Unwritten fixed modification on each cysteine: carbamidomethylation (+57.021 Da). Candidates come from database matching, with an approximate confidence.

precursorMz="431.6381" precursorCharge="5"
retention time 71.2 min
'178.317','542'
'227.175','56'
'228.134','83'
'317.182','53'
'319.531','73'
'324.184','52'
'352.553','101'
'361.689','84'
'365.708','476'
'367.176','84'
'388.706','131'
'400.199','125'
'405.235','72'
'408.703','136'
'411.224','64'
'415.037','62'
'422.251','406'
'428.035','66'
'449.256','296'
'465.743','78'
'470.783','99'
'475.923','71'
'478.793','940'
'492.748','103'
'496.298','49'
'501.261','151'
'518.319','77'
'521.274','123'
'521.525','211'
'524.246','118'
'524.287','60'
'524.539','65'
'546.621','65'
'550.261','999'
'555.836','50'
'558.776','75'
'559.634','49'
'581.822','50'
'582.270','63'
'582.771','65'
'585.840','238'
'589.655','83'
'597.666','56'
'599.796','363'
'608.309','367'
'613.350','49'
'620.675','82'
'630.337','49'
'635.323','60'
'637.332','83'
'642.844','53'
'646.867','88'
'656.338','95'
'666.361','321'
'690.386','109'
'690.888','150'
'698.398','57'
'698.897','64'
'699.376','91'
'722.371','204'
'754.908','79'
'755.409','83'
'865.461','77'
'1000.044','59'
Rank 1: HLHIEEGPADVLIPHIAHR
ID confidence: very high
Mods: none
Molecular formula: C97H152N30O26
Calculated mass: 2153.1494 Da
Error: +2.2 ppm
Share of listed intensity explained: 71%
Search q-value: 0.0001
Measured neutral mass: 2153.154 Da
Order taken from the database: H1-H3, I16-A17
Peak assignments: 550.261 b10++ | 478.793 y8++ | 365.708 y6++ | 422.251 y7++ | 608.309 c11++ | 599.796 b11++ | 666.361 c18+++ | 585.840 y10++ | 501.261 c9++ | 690.888 z13++ isotope | 408.703 b7++ | 388.706 c6++ | 400.199 b11+++ | 690.386 z13++ | 492.748 b9++ | 352.553 y9+++ | 470.783 z8++ | 656.338 b12++ | 367.176 b10+++ | 589.655 y16+++ | 755.409 z14++ isotope | 620.675 c17+++ | 754.908 z14++ | 465.743 c8++ | 518.319 c4+ | 558.776 c10++ | 319.531 y8+++ | 405.235 c3+ | 428.035 prec-H2O^5 | 546.621 z15+++ | 698.897 y13++ isotope | 1000.044 y18-H2O++ | 698.398 y13++ | 227.175 internal LI | 317.182 y5++ | 324.184 c5++ | 613.350 z11++ | 496.298 y4+ | 630.337 b5+

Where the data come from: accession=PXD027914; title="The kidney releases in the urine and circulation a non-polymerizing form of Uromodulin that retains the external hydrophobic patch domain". The sample: organism: Homo sapiens; method: Orbitrap Fusion Lumos, trypsin digest, EThcD. Enzyme used for proteolysis: trypsin. Fragmentation by EThcD.